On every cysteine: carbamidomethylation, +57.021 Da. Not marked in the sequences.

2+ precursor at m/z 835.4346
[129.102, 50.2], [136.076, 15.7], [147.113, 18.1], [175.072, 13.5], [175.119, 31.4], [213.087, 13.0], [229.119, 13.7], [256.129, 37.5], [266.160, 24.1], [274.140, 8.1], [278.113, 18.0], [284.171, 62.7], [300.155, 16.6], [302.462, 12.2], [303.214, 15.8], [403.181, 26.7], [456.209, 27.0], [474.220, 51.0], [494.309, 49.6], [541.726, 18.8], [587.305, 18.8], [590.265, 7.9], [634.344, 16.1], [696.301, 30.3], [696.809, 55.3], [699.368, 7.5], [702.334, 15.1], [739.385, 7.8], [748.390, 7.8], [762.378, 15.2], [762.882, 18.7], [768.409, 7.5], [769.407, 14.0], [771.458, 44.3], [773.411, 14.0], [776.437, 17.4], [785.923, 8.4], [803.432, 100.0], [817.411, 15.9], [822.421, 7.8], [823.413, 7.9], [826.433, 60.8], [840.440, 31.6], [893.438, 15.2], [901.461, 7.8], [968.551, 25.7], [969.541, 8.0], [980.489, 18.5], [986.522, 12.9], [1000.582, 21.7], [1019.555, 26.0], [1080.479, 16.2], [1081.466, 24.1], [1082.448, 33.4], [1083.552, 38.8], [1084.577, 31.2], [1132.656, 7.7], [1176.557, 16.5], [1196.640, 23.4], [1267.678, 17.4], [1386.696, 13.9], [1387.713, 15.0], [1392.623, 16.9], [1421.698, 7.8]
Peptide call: SSVEAIDKAM(+15.99)QPIHK
How sure: 99%
Calculated mass: 1668.8505 Da
Precursor error: +2.5 ppm
Matched intensity: 60%
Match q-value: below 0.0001
Protein: Apolipophorins (100120378, A0A7M7G5E8)
Protein's organism: Nasonia vitripennis
Order not fixed by the main ion series: M10-Q11, P12-I13
Fragment ions: parent-CH4SO^2+ 803.432; y2 284.171; parent-H2O^2+ 826.433; b5 474.220; y1-H2O 129.102; y4 494.309; y9 1083.552; b3-H2O 256.129; y7 840.440; b5-H2O 456.209; b4 403.181; y8 968.551; y2-H2O 266.160; y10 1196.640; b6 587.305; b14^2+ M+1 762.882; y1 147.113; y11 1267.678; y7-CH4SO 776.437; VEA internal 300.155; b11 1176.557; y11^2+ 634.344; b14^2+ 762.378; b7 702.334; y6 769.407; b13 1386.696; VE internal 229.119; b2 175.072; b3 274.140; y7-NH3 823.413; y13-H2O^2+ 739.385; y13^2+ 748.390; b9 901.461

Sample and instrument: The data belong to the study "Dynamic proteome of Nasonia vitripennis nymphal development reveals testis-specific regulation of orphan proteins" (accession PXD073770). The sample analysed here came from Nasonia vitripennis. Peptides were produced with trypsin as the protease. The spectra were recorded on Q Exactive HF.